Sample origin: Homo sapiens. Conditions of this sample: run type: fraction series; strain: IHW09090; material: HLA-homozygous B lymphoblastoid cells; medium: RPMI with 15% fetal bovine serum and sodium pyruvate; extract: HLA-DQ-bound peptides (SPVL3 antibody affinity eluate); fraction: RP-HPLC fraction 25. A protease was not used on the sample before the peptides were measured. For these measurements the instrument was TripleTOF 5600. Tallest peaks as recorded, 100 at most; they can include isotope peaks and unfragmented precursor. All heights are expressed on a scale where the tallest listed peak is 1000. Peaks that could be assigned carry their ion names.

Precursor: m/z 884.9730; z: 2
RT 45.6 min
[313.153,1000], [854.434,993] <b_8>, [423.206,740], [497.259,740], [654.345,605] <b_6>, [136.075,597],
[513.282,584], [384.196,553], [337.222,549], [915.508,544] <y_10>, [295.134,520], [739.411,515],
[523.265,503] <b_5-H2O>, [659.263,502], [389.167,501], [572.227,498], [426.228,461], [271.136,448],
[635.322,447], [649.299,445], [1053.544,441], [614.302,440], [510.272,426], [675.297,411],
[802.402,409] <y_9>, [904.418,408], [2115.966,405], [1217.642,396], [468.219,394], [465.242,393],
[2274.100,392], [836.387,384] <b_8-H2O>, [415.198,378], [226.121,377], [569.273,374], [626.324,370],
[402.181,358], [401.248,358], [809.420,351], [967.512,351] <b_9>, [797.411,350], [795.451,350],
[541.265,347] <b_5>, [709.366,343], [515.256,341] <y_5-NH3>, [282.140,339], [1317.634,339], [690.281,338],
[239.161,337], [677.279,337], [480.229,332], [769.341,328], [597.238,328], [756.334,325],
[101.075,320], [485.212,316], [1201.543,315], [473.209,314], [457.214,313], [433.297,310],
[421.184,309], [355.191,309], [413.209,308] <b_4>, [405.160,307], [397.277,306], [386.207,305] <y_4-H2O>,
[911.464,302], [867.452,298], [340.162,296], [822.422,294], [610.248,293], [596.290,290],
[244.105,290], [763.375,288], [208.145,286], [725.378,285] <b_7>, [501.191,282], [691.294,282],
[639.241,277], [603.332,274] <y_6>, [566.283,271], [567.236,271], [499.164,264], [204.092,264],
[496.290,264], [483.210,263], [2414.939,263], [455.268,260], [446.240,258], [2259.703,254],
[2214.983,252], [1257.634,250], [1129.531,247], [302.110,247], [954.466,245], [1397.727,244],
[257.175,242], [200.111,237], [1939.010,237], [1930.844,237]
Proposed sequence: DLPSQLAEIGAAAQQSLG
ID confidence: 0.90
Other contenders: none in contention
Modifications: none; Formula: C75H125N21O28; Precursor error: +17.6 ppm; Source protein: CDK5 regulatory subunit-associated protein 3 (CDK5RAP3, Q96JB5); Precursor neutral mass: 1767.931 Da; Residues whose order the peaks leave open: D1-S4, G10-A12, A13-G18